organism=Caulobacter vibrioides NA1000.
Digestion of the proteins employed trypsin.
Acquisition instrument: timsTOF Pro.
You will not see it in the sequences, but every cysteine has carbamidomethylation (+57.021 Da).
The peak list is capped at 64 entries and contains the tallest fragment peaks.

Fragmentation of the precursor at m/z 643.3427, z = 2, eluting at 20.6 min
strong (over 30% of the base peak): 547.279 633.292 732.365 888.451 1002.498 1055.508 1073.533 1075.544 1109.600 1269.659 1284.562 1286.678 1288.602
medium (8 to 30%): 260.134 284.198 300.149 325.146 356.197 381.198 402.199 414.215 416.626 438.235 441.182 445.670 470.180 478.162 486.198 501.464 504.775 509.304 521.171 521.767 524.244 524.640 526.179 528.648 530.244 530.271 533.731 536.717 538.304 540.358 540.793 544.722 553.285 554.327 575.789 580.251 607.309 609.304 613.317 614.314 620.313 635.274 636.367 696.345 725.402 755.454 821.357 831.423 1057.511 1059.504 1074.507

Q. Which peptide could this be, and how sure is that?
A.
  VIANGVVSAEGNR: 0.99

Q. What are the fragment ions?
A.
633.29 y6
732.37 y7
831.42 y8
888.45 y9
1002.50 y10
1073.53 y11
284.20 b3
554.33 b6
1055.51 y11-H2O
438.24 b5-NH3
636.37 b7-NH3

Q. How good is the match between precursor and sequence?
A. Calculated m/z: 643.3466; error: -6.0 ppm.

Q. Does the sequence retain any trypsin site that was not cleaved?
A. The peptide contains none.

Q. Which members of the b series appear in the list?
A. b3 and b6.